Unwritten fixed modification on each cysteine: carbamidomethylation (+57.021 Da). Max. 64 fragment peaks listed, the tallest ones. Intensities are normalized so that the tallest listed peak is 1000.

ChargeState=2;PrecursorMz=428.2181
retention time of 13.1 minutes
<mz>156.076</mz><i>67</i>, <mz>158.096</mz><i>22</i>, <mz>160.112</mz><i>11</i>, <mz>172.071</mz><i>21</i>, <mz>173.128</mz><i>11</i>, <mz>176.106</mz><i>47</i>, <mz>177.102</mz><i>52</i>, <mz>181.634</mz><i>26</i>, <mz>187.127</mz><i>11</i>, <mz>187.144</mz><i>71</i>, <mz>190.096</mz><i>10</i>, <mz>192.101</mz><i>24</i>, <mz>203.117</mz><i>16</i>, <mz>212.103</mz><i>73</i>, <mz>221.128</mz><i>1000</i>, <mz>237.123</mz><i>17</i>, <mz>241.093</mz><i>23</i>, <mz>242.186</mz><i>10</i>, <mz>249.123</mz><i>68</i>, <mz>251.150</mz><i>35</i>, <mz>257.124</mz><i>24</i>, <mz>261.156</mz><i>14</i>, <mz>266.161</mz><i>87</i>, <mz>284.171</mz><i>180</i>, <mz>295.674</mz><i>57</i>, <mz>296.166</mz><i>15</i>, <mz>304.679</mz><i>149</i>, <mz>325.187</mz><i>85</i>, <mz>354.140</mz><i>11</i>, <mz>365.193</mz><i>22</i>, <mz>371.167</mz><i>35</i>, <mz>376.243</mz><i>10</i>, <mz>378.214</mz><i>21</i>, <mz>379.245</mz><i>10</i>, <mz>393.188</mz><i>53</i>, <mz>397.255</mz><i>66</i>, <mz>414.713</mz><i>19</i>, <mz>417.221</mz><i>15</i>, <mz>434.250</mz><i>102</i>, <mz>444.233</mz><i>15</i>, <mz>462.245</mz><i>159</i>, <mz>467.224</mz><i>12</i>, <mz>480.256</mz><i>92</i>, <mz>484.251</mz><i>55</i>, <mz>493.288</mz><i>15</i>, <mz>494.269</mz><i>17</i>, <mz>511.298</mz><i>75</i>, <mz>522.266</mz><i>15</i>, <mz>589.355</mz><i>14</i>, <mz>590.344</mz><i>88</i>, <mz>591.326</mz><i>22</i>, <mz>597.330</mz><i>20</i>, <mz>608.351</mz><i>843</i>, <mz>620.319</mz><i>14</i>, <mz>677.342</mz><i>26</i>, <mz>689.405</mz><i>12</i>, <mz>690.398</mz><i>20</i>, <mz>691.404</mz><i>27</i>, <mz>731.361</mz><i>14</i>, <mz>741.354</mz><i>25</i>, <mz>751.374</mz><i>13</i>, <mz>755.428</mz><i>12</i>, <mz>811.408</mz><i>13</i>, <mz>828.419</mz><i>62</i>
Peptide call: NGSILNTH
Confidence in the match: 90%
Runners-up: n/a
Modified residues: none | Molecular formula: C35H58N12O13 | Theoretical neutral mass: 854.4246 Da | Matched intensity: 6% | Protein: DSC E3 ubiquitin ligase complex subunit 3 (DSC3, Q12015) | Precursor neutral mass: 854.422 Da | Specificity: one end was not made by the enzyme | Stretches of unproven order: N1-G2
What each peak is: 156.076 y1, 172.071 b2, 241.093 b3-H2O, 257.124 y2, 354.140 y3-NH3, 371.167 y3, 467.224 y4-NH3, 484.251 y4, 597.330 y5

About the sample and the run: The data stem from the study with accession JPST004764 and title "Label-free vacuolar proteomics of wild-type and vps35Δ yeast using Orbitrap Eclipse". The sample comes from Saccharomyces cerevisiae. Sample conditions: strain: BY4741; material: isolated vacuoles; genotype: wild type; time: stationary phase. Protein digestion was performed with trypsin. The spectra come from Orbitrap Eclipse, and fragmentation was by HCD.